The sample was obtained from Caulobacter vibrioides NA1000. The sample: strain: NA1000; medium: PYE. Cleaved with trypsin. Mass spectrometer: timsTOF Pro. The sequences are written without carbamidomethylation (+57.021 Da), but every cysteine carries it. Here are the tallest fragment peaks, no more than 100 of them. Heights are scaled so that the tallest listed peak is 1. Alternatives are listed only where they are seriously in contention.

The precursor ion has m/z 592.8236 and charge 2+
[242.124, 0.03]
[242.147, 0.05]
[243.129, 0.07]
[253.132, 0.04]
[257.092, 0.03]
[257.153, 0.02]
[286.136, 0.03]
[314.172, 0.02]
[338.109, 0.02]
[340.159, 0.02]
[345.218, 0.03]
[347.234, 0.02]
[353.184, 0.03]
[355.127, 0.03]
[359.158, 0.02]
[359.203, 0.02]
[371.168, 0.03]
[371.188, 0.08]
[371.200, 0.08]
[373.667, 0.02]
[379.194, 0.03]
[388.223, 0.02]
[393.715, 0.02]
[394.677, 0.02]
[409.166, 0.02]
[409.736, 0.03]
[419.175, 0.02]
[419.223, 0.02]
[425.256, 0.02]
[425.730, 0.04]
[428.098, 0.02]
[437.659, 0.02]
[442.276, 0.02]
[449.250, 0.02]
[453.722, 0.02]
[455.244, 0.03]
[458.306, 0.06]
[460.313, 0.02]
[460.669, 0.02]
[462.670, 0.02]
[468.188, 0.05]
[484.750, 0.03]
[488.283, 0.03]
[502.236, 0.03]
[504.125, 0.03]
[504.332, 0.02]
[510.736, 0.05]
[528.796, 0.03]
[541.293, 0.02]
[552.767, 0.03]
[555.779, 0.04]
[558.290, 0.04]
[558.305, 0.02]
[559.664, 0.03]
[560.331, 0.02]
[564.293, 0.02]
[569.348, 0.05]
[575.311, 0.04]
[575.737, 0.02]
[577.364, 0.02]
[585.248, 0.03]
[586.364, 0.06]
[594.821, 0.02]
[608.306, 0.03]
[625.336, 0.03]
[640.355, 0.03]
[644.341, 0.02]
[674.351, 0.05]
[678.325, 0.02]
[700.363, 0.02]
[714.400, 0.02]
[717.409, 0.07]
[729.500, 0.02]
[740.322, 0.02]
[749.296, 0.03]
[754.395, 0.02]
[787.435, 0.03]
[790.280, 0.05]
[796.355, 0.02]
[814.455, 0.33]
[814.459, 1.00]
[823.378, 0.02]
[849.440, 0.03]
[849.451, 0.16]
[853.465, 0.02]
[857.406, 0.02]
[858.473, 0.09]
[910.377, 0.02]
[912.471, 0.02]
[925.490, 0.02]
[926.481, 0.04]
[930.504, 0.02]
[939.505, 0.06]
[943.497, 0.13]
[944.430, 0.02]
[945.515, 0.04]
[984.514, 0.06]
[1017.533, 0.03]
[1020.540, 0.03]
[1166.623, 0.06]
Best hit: GALEPMQLAVR (very high, 99%)
PTMs: none | Molecular formula: C51H89N15O15S | Error: -4.8 ppm | Explained intensity: 37% | Protein: Putative transcription activator protein HfaB (hfaB, P27343) | Position in protein: 250-260
Assignments: {"y3": 345.218, "y4": 458.306, "y5": 586.364, "y6": 717.409, "y6++": 359.203, "y7": 814.459, "y8": 943.497, "y9++": 528.796, "b3": 242.147, "b4": 371.188, "y5-NH3": 569.348, "y8-H2O": 925.490, "y8-NH3": 926.481, "b4-H2O": 353.184, "int ALE": 314.172}